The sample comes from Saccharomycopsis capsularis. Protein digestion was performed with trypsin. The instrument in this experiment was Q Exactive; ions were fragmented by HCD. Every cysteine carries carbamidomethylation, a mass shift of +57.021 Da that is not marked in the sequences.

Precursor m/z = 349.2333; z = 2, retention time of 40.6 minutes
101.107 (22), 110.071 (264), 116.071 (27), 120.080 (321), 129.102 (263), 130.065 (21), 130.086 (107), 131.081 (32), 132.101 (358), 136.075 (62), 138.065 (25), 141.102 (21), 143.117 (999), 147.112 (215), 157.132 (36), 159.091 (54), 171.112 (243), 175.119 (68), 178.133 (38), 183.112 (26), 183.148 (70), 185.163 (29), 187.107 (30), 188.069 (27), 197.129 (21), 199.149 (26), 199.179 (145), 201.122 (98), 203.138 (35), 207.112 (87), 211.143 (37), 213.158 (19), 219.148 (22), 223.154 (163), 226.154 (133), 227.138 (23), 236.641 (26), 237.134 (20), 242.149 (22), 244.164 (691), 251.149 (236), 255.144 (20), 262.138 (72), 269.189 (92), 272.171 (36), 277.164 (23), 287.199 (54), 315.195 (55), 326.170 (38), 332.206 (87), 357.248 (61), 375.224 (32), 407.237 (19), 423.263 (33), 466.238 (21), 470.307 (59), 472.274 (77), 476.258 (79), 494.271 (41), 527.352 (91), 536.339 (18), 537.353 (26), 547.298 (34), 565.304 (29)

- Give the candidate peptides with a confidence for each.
  GIAVIPK (90%)

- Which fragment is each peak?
  101.107 immonium K, 129.102 y(1)-H2O, 130.086 y(1)-NH3, 143.117 a(2), 147.112 y(1), 171.112 b(2), 226.154 y(2)-H2O, 227.138 y(2)-NH3, 242.149 b(3), 244.164 y(2), 357.248 y(3), 527.352 y(5)

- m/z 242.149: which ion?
  The ion observed at m/z 242.149 is b(3). It represents the first 3 residues (GIA), charge 1+.